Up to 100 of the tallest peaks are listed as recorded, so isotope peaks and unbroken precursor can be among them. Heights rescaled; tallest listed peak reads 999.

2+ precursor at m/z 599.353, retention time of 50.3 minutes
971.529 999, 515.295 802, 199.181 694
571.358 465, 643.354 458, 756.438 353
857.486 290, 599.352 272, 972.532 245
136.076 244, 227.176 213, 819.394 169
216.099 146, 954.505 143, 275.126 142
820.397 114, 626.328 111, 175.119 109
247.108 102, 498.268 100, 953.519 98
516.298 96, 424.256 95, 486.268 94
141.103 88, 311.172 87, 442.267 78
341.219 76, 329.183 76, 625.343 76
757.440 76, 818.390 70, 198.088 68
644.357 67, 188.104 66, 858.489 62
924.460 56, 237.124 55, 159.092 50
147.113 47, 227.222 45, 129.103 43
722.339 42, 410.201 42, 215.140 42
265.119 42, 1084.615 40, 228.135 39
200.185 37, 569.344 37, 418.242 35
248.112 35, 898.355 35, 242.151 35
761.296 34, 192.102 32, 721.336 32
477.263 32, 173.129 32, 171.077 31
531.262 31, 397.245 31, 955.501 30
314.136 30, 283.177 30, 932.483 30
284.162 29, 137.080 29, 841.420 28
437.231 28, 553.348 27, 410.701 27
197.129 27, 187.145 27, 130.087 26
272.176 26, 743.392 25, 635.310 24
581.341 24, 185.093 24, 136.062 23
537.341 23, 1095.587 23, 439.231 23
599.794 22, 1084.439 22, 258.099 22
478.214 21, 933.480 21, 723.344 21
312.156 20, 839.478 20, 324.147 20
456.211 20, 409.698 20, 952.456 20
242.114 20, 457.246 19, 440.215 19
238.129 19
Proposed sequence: LINTLQPGSVR - confident
Theoretical neutral mass: 1196.6877 Da; Explained intensity: 69%; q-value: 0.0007; Protein's organism: Danio rerio; Measured neutral mass: 1196.691 Da; Termini: one end was not made by the enzyme; Residues the ladder does not order: G8-V10
Labelled peaks:
y1+	175.119
int(TL-CO)	187.145
int(NT-CO)	188.104
int(TL-H2O)	197.129
int(NT-H2O)	198.088
a2+	199.181
a2+ isotope	200.185
int(TL)	215.140
int(NT)	216.099
b2+	227.176
int(IN)	228.135
int(PGS)	242.114
int(LQ)	242.151
int(INT-H2O)	311.172
int(INT)	329.183
b3+	341.219
y4+	418.242
b4-H2O+	424.256
b4+	442.267
y9-H2O++	477.263
y9++	486.268
y5-NH3+	498.268
y5+	515.295
y5+ isotope	516.298
b5-H2O+	537.341
prec++	599.352
y6-H2O+	625.343
y6-NH3+	626.328
y6+	643.354
y6+ isotope	644.357
y7+	756.438
y7+ isotope	757.440
y8-H2O+	839.478
y8+	857.486
y8+ isotope	858.489
y9-H2O+	953.519
y9-NH3+	954.505
y9-NH3+ isotope	955.501
y9+	971.529
y9+ isotope	972.532
y10+	1084.615

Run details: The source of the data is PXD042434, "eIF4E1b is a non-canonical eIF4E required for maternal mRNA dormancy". Derived from Danio rerio. Proteolysis: trypsin. Fragmented by HCD.